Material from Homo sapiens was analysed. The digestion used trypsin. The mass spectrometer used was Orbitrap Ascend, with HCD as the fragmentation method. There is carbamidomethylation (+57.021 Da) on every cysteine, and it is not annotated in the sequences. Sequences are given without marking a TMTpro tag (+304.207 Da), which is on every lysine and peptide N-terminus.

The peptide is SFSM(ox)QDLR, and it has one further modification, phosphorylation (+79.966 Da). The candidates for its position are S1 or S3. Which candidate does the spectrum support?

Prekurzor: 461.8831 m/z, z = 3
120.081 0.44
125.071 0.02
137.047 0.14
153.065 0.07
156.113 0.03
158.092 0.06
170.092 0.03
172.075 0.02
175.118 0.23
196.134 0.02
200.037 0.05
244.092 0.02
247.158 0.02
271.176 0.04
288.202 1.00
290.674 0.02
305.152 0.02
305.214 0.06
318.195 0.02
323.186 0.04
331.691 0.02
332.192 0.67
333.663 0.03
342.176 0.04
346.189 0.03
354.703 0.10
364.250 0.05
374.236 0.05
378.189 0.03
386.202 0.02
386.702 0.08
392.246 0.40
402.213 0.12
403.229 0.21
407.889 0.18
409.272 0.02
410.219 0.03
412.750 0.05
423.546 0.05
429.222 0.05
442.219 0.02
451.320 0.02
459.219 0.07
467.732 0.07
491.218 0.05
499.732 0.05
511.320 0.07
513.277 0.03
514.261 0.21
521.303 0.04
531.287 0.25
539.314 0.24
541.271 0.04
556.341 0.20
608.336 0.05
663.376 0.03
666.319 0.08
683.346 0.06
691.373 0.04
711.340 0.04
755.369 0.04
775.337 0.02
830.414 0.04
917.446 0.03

Modification site S3, peptide SFS(ph)M(ox)QDLR. The site that agrees with b1+ at 392.246 and b2+ at 539.314 is S3 and not S1.

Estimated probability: 99%
Peaks accounted for:
y1+: 175.118
y2+: 288.202
y3+: 403.229
y4+: 531.287
b1+: 392.246
b2+: 539.314
y1-NH3+: 158.092
y2-NH3+: 271.176
y3-NH3+: 386.202
y4-H2O+: 513.277
y4-NH3+: 514.261
b2-H2O+: 521.303
b3-H3PO4+: 608.336
b4-H3PO4+: 755.369
a1+: 364.250
a2+: 511.320
prec-H3PO4+++: 429.222
internal QD: 244.092
imm(F): 120.081
cleaved tag: 305.214